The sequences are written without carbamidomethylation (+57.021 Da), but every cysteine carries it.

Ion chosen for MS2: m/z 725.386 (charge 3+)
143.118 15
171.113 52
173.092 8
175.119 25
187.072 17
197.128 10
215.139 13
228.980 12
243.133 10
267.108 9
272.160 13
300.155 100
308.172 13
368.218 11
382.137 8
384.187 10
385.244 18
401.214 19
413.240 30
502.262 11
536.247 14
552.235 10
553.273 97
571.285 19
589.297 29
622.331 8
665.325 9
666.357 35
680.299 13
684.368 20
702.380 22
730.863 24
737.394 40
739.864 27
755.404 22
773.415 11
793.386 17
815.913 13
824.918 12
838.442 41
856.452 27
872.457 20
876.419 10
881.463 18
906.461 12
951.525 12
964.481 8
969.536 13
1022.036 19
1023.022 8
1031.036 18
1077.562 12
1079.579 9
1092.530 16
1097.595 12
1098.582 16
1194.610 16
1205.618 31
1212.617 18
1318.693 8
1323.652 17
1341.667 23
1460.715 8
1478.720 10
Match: IGEILGLHEDQLTALS[-18.0106]TPER
Confidence in the match: 0.50
Other candidates: IGEILGLHEDQLT[-18.0106]ALSTPER, probability 0.35
The doubt is over which residue is modified.
Peak assignments for the leading candidate:
| m/z | ion |
|---|---|
| 300.155 | b3 |
| 553.273 | y5-H2O |
| 171.113 | b2 |
| 838.442 | y8-H2O |
| 737.394 | y7-H2O |
| 666.357 | y6-H2O |
| 1205.618 | b11 |
| 413.240 | b4 |
| 856.452 | y8 |
| 739.864 | y13(2+) |
| 175.119 | y1 |
| 730.863 | y13-H2O(2+) |
| 1341.667 | y12 |
| 755.404 | y7 |
| 872.457 | y16-H2O(2+) |
| 684.368 | y6 |
| 401.214 | y3 |
| 1022.036 | y19-H2O(2+) |
| 571.285 | y5 |
| 385.244 | a4 |
| 881.463 | y16(2+) |
| 1212.617 | y11 |
| 1031.036 | y19(2+) |
| 1323.652 | y12-H2O |
| 187.072 | int(GE) |
| 1194.610 | y11-H2O |
| 143.118 | a2 |
| 969.536 | y9 |
| 215.139 | int(LT) |
| 815.913 | y15-H2O(2+) |
| 308.172 | int(GLH) |
| 272.160 | a3 |
| 824.918 | y15(2+) |
| 951.525 | y9-H2O |
| 1097.595 | y10 |
| 1077.562 | b10 |
| 502.262 | y4 |
| 384.187 | y3-NH3 |
| 243.133 | int(EI) |
| 1478.720 | y13 |
| 197.128 | int(LT-H2O) |
| 267.108 | int(HE) |
| 1079.579 | y10-H2O |
| 1460.715 | y13-H2O |
| 1318.693 | b12 |
| 382.137 | int(HED) |
| 173.092 | int(TA) |

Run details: Recorded for this sample: organism: Metallosphaera javensis; material: whole cells; treatment: none (host monoculture). The proteins had been digested by trypsin. The instrument in this experiment was Orbitrap Exploris 480; ions were fragmented by HCD.